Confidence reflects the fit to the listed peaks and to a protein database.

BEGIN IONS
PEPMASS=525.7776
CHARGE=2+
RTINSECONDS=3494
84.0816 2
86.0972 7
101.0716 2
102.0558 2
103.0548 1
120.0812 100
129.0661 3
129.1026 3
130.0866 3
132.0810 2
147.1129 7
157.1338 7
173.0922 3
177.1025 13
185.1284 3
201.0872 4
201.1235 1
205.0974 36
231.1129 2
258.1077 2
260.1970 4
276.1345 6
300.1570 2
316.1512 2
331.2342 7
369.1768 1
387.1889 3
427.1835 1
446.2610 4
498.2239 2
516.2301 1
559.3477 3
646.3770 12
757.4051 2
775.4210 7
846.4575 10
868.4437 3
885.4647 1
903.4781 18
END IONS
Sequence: FGAESLDALK, confident
Chemical formula: C47H75N11O16
Precursor error: +1.3 ppm
Bond coverage: 9 of 9
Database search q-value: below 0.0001
Source protein: Trigger factor (tig, A1B0F4)
Location: 261-270
Protein's organism: Paracoccus denitrificans
Stretches of unproven order: none
Identified fragments:
84.0816	immonium K-NH3
86.0972	immonium L/I
101.0716	int. GA-CO
102.0558	immonium E
120.0812	immonium F
129.0661	int. GA
129.1026	y1-H2O+
130.0866	y1-NH3+
147.1129	y1+
157.1338	int. AL-CO
173.0922	int. AE-CO
177.1025	a2+
185.1284	int. AL
201.0872	int. AE
201.1235	int. SL
205.0974	b2+
258.1077	int. GAE
260.1970	y2+
276.1345	b3+
300.1570	int. LDA
316.1512	int. SLD
331.2342	y3+
387.1889	int. SLDA
446.2610	y4+
559.3477	y5+
646.3770	y6+
757.4051	y7-H2O+
775.4210	y7+
846.4575	y8+
885.4647	y9-H2O+
903.4781	y9+

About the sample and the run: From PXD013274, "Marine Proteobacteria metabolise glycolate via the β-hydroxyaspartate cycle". Sample: Paracoccus denitrificans PD1222. Sample conditions: strain: PD1222; material: cells; time: mid-exponential phase; extract: SDS lysate, tryptic peptides (SP3). The digesting enzyme was trypsin. The instrument was Q Exactive.